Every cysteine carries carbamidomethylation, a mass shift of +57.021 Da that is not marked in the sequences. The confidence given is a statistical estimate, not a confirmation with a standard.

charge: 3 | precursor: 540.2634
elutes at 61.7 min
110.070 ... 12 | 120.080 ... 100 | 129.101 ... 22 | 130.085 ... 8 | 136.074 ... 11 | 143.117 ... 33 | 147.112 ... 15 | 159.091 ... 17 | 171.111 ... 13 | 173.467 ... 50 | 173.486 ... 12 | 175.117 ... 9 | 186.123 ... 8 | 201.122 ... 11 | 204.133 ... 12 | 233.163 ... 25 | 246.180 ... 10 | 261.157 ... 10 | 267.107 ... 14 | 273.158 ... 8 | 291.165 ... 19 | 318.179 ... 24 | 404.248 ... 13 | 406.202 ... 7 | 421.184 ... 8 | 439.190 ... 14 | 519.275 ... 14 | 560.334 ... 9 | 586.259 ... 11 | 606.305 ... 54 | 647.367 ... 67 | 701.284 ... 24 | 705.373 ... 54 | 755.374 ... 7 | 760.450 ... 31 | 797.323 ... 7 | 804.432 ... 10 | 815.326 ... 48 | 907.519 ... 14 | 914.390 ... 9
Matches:
1. HEATFDNVVSDLSGK, probability 0.99
Calculated mass: 1617.7635 Da | Mass error: +3.0 ppm | Explained intensity: 56% | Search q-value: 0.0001 | Stretches of unproven order: H1-E2, A3-T4
Peak assignments: 110.070: H immonium, 120.080: F immonium, 129.101: y1-H2O, 130.085: y1-NH3, 147.112: y1, 186.123: y2-H2O, 201.122: internal-LS, 204.133: y2, 267.107: b2, 291.165: y3, 404.248: y4, 421.184: b4-H2O, 439.190: b4, 519.275: y5, 586.259: b5, 606.305: y6, 701.284: b6, 705.373: y7, 797.323: b7-H2O, 815.326: b7, 914.390: b8
Apparently also in the isolation window: GLFLSSGAVVK, charge 2, m/z 539.32; its peaks: 171.111: b2, 246.180: y2, 318.179: b3, 560.334: y6, 647.367: y7, 760.450: y8, 907.519: y9

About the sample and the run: Sample species: Labeo rohita. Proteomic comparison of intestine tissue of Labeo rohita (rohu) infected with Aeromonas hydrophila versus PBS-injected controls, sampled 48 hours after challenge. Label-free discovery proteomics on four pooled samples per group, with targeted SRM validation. Sample conditions: material: intestine tissue; treatment: vehicle (PBS injection); time: 48 hours post infection. Peptides were produced with trypsin as the protease. Run on Orbitrap Fusion, fragmented with HCD.